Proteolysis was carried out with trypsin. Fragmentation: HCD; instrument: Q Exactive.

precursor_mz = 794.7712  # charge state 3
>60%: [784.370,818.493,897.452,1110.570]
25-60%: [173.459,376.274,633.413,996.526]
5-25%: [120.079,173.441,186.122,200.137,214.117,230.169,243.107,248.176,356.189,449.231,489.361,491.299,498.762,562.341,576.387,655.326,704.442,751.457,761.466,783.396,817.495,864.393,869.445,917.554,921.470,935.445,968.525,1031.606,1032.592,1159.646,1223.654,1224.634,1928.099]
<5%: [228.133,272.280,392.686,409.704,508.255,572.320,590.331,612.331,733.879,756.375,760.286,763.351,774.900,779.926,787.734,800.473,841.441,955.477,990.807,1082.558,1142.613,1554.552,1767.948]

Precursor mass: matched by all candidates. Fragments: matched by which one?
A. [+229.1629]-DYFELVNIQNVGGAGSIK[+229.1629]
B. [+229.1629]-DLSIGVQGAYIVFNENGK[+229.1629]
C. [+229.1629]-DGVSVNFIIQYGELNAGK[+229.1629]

A

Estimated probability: 99%
Fragment matches: 120.079 = imm(F), 186.122 = int VN-CO, 200.137 = int NI-CO, 214.117 = int VN, 228.133 = int NI, 230.169 = whole tag, 243.107 = int QN, 356.189 = int NIQ, 376.274 = y1, 489.361 = y2, 508.255 = b2, 576.387 = y3, 633.413 = y4, 655.326 = b3, 704.442 = y5, 756.375 = a4, 761.466 = y6, 784.370 = b4, 800.473 = y7-H2O, 818.493 = y7, 897.452 = b5, 917.554 = y8, 968.525 = a6, 996.526 = b6, 1031.606 = y9, 1110.570 = b7, 1159.646 = y10, 1223.654 = b8